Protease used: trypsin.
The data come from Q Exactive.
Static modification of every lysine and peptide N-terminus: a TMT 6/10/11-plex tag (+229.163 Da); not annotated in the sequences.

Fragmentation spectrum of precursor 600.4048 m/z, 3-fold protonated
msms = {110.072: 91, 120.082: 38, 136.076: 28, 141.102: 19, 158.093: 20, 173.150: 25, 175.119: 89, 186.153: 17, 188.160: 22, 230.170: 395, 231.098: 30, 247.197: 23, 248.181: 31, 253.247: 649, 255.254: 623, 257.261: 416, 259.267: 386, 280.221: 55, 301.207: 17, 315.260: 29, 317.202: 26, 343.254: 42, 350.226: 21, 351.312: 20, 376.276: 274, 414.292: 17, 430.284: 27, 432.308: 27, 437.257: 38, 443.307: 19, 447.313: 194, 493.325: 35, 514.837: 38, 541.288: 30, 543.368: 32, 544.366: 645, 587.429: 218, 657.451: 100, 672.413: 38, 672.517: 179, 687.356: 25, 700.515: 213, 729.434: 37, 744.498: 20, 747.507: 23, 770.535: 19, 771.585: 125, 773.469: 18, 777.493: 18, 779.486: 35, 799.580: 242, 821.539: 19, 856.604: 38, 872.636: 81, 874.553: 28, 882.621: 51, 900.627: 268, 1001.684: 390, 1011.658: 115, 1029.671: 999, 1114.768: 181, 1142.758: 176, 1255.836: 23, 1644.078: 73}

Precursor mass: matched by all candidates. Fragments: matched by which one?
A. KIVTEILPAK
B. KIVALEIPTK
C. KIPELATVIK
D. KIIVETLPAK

The peptide is KIVTEILPAK (A). Matched b and y ions per candidate: 12 for A, 4 for B, 3 for C and 8 for D.

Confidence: confident
Peak labels:
* 376.276 = y1
* 447.313 = y2
* 544.366 = y3
* 657.451 = y4
* 770.535 = y5
* 587.429 = b1
* 700.515 = b2
* 799.580 = b3
* 900.627 = b4
* 1029.671 = b5
* 1142.758 = b6
* 1255.836 = b7
* 430.284 = y2-NH3
* 882.621 = b4-H2O
* 1011.658 = b5-H2O
* 672.517 = a2
* 771.585 = a3
* 872.636 = a4
* 231.098 = internal-TE
* 230.170 = cleaved tag